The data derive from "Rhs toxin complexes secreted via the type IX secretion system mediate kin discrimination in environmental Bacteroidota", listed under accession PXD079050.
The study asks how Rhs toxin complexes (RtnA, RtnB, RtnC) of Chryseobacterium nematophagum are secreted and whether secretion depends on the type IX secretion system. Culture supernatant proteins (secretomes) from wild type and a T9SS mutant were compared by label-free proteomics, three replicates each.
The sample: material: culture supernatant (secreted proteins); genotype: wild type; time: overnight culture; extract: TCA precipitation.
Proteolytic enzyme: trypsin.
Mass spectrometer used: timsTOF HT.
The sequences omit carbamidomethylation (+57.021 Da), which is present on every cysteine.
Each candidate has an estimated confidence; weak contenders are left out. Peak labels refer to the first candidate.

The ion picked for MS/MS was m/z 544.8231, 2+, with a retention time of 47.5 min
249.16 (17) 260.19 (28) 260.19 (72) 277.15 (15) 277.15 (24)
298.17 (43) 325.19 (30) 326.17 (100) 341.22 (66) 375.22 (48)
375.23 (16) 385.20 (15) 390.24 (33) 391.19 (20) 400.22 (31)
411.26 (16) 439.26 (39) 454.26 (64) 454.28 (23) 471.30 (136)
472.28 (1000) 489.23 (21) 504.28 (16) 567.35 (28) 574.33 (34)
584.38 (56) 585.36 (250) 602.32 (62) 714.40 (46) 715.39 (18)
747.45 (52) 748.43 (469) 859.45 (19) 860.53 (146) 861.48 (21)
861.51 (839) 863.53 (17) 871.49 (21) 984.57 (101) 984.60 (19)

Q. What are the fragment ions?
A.
249.16: int. YI-CO
260.19: y(2)
277.15: int. YI
326.17: int. LPD
375.22: y(3)
390.24: int. YIL
391.19: b(3)
439.26: int. ILPD
454.26: y(4)-H2O
472.28: y(4)
504.28: b(4)
567.35: y(5)-H2O
585.36: y(5)
861.51: y(7)

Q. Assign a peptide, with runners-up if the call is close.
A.
* INYILPDLK	almost certain, 99%
Looks chimeric with: NILYIPNIK/2 at m/z 544.33, with b(3) 341.22, y(4) 471.30, y(5) 584.38, y(7) 860.53